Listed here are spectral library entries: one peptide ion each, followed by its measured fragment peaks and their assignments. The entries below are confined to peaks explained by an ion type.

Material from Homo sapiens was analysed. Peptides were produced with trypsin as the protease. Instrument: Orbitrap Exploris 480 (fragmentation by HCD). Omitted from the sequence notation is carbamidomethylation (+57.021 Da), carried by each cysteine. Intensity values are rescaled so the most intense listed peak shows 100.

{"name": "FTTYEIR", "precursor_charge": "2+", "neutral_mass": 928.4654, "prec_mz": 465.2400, "mz": [120.081, 136.076, 175.119, 221.129, 231.113, 237.123, 265.117, 288.203, 290.653, 417.248, 580.310, 681.354, 782.403], "intensity": [100, 14, 18, 24, 7, 6, 8, 21, 5, 10, 24, 42, 31], "label": ["immonium F", "immonium Y", "y1", "a2", "b2-H2O", "int(TY-CO)", "int(TY)", "y2", "y4++", "y3", "y4", "y5", "y6"]}
P(correct): 0.99

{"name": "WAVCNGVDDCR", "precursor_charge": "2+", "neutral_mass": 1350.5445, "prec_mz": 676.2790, "mz": [133.043, 159.092, 175.119, 230.129, 232.112, 258.124, 260.105, 275.081, 332.104, 335.149, 357.192, 450.172, 489.678, 498.189, 565.203, 664.271, 667.763, 721.292, 818.305, 835.333, 978.338, 995.365, 1077.411, 1094.436, 1165.471], "intensity": [10, 61, 10, 48, 5, 100, 11, 6, 6, 81, 12, 22, 5, 8, 24, 9, 4, 37, 12, 52, 19, 99, 5, 67, 48], "label": ["immonium C(cam)", "immonium W", "y1", "a2", "int(VC-CO)", "b2", "int(VC)", "int(CN)", "int(CNG)", "y2", "b3", "y3", "y8-NH3++", "y8++", "y4", "y5", "prec-NH3++", "y6", "y7-NH3", "y7", "y8-NH3", "y8", "y9-NH3", "y9", "y10"]}
P(correct): 0.99

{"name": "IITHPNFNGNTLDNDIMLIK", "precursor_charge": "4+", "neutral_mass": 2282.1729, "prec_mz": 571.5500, "mz": [110.072, 130.087, 147.113, 187.144, 199.181, 227.176, 239.115, 260.196, 345.103, 373.280, 458.188, 465.282, 497.760, 504.323, 605.303, 617.404, 676.382, 732.430, 846.473, 937.497, 944.485, 961.506, 994.508, 1108.554], "intensity": [31, 16, 40, 13, 100, 47, 30, 32, 19, 33, 29, 16, 17, 43, 16, 26, 14, 20, 27, 13, 22, 95, 32, 22], "label": ["immonium H", "y1-NH3", "y1", "y3++", "a2", "b2", "int(TH)", "y2", "int(DND)", "y3", "int(LDND)", "b4", "b9++", "y4", "b11++", "y5", "b6", "y6", "y7", "b8", "y8-NH3", "y8", "b9", "b10"]}
P(correct): 0.99

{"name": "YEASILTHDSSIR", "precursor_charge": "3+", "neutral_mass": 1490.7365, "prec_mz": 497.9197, "mz": [136.076, 173.128, 175.120, 201.123, 265.118, 293.114, 357.682, 408.204, 462.270, 464.748, 577.297, 600.322, 664.843, 714.357, 815.402, 928.485], "intensity": [100, 6, 9, 6, 32, 13, 10, 12, 8, 9, 12, 8, 5, 13, 25, 22], "label": ["immonium Y", "int(SI-CO)", "y1", "int(SI)", "a2", "b2", "y6++", "y7++", "y4", "y8++", "y5", "y11++", "y12++", "y6", "y7", "y8"]}
P(correct): 0.99

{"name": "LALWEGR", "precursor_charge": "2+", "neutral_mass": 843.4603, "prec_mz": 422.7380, "mz": [157.134, 158.093, 159.092, 175.120, 185.128, 232.140, 265.623, 272.176, 274.134, 298.211, 300.170, 316.129, 343.173, 344.157, 361.184, 530.237, 547.262, 660.346, 731.382], "intensity": [69, 5, 19, 16, 55, 37, 6, 13, 4, 3, 7, 4, 4, 4, 43, 5, 99, 100, 62], "label": ["a2", "y1-NH3", "immonium W", "y1", "b2", "y2", "y4-NH3++", "int(LW-CO)", "y4++", "b3", "int(LW)", "int(WE)", "y3-H2O", "y3-NH3", "y3", "y4-NH3", "y4", "y5", "y6"]}
P(correct): 0.99